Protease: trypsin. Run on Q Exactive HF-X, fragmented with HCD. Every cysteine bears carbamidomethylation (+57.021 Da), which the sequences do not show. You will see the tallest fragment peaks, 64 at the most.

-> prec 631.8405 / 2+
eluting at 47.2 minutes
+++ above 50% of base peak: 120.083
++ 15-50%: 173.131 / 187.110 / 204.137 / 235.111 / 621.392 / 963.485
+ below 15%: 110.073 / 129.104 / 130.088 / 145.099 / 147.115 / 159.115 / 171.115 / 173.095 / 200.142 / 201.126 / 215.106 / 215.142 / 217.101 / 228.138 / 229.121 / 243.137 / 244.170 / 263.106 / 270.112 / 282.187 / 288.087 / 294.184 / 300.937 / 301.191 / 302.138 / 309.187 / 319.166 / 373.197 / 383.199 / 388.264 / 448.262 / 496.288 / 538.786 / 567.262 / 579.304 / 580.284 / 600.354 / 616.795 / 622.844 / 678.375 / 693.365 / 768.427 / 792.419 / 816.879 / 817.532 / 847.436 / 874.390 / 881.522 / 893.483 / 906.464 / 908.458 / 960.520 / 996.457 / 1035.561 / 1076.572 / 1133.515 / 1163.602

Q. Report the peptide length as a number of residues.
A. It has 12 residues.

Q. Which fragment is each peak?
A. 120.083 immonium F, 129.104 y1-H2O, 130.088 y1-NH3, 147.115 y1, 159.115 a2, 171.115 internal IG, 173.131 internal SI-CO, 187.110 b2, 201.126 internal SI, 244.170 y2, 282.187 b3-H2O, 301.191 y3, 448.262 y4, 538.786 y10 2+, 579.304 y5, 678.375 y6, 792.419 y7, 906.464 y8, 963.485 y9, 1076.572 y10, 1163.602 y11

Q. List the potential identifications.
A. VSIGNNVMFGPK 0.99

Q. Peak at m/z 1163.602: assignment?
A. Assignment for m/z 1163.602: y11, i.e. the last 11 residues (SIGNNVMFGPK), charge 1+.

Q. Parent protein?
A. Acetyltransferase (MX635_07120, A0AAW8R914, Carnobacterium divergens), residues 95 to 106.